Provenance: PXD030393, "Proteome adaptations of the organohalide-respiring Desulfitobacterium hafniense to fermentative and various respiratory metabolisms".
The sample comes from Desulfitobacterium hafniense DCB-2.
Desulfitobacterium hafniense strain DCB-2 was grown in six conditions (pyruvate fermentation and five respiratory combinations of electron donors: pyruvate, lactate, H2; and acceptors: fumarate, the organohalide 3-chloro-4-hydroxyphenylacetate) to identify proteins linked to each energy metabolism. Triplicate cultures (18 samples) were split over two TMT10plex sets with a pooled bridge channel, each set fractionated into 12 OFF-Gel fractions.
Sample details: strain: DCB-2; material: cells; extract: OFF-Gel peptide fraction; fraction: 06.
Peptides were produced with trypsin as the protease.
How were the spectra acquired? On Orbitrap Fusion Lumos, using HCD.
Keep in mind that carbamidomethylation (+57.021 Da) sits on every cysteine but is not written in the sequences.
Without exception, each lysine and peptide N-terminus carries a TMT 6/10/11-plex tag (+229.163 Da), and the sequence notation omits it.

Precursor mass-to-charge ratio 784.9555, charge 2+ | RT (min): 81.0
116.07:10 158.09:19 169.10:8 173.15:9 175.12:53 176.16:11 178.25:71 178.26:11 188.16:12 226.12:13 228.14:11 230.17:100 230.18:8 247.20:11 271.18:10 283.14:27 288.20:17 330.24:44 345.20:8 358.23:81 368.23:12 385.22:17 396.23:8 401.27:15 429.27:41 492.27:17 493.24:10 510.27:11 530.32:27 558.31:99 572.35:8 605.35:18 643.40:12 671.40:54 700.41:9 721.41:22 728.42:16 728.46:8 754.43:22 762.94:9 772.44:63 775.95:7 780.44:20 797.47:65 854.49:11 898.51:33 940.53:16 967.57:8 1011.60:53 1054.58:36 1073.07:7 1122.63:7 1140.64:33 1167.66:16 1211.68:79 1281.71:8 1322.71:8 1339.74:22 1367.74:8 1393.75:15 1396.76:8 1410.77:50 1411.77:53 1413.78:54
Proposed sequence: QAEITPAGGLNLR - 99%
Elemental formula: C65[13C]4H118N19[15N]O21 | Calculated monoisotopic mass: 1567.8885 Da | Precursor mass error: +5.1 ppm | Share of listed intensity explained: 69% | Cleavages seen: 12 of 12 | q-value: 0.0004 | Protein's organism: Desulfitobacterium hafniense | Neutral mass: 1567.896 Da
Fragment assignments: {"230.17": "tag ion", "558.31": "b3", "358.23": "b1", "1211.68": "y12", "797.47": "y8", "772.44": "b5", "671.40": "b4", "1011.60": "y10", "175.12": "y1", "330.24": "a1", "429.27": "b2", "1054.58": "b9", "1140.64": "y11", "898.51": "y9", "283.14": "PAGG internal", "530.32": "a3", "754.43": "b5-18", "780.44": "y8-17", "158.09": "y1-17", "288.20": "y2", "385.22": "y3-17", "1167.66": "b10", "940.53": "b7", "401.27": "a2", "226.12": "PAG internal", "643.40": "a4", "228.14": "LN internal", "510.27": "PAGGLN internal", "271.18": "y2-17", "700.41": "y7", "169.10": "PA internal", "1281.71": "b11", "396.23": "PAGGL internal", "572.35": "y5", "1122.63": "y11-18", "775.95": "precursor-18^2+"}